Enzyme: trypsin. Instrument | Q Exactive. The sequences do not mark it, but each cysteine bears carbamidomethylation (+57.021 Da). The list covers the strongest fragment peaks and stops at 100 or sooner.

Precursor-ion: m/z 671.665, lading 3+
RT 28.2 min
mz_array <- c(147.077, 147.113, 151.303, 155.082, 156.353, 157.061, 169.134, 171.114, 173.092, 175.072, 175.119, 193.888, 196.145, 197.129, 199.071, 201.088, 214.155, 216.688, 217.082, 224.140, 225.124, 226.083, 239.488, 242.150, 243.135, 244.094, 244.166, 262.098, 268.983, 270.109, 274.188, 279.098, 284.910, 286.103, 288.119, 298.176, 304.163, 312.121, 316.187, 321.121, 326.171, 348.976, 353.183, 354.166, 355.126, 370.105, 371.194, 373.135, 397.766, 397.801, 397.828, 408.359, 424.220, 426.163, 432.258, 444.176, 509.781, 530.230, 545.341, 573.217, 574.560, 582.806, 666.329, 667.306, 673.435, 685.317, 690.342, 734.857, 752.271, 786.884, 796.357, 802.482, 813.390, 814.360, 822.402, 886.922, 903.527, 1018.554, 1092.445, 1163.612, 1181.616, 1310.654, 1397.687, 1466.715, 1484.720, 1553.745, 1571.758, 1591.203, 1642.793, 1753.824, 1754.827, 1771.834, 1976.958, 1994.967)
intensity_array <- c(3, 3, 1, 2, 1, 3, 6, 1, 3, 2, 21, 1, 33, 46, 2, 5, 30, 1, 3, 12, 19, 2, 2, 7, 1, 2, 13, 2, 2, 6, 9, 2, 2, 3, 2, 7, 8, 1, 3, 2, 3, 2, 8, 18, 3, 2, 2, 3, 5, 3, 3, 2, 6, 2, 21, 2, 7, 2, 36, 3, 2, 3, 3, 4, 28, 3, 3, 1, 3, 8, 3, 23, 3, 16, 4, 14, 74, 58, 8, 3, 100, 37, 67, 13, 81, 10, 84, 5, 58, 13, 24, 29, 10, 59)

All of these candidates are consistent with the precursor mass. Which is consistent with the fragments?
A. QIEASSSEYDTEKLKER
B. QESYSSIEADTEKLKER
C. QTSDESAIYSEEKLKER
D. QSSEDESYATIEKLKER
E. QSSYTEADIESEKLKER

The peptide is QIEASSSEYDTEKLKER (A). Tally of matched b and y ions: 18 for A, 9 for B, 9 for C, 6 for D and 8 for E.

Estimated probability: 0.99
Assignments: int(SS-CO) at 147.08 | int(SS-H2O) at 157.06 | int(EA-CO) at 173.09 | int(SS) at 175.07 | y1 at 175.12 | int(SE-H2O) at 199.07 | int(EA) at 201.09 | a2 at 214.16 | int(SE) at 217.08 | b2-H2O at 224.14 | b2-NH3 at 225.12 | b2 at 242.15 | int(IE) at 243.14 | int(EAS-H2O) at 270.11 | int(YD) at 279.10 | int(EAS) at 288.12 | y2 at 304.16 | b3-H2O at 353.18 | b3-NH3 at 354.17 | b3 at 371.19 | b4-H2O at 424.22 | y3 at 432.26 | y8++ at 509.78 | y4 at 545.34 | y9-NH3++ at 582.81 | y5 at 673.44 | b7-H2O at 685.32 | y11-H2O++ at 690.34 | y6 at 802.48 | y14-NH3++ at 813.39 | b8-H2O at 814.36 | y7 at 903.53 | y8 at 1018.55 | b10-H2O at 1092.45 | y9-H2O at 1163.61 | y9 at 1181.62 | y10 at 1310.65 | y11 at 1397.69 | y12-H2O at 1466.72 | y12 at 1484.72 | y13-H2O at 1553.75 | y13 at 1571.76 | y14 at 1642.79 | y15-H2O at 1753.82 | y15-NH3 at 1754.83 | y15 at 1771.83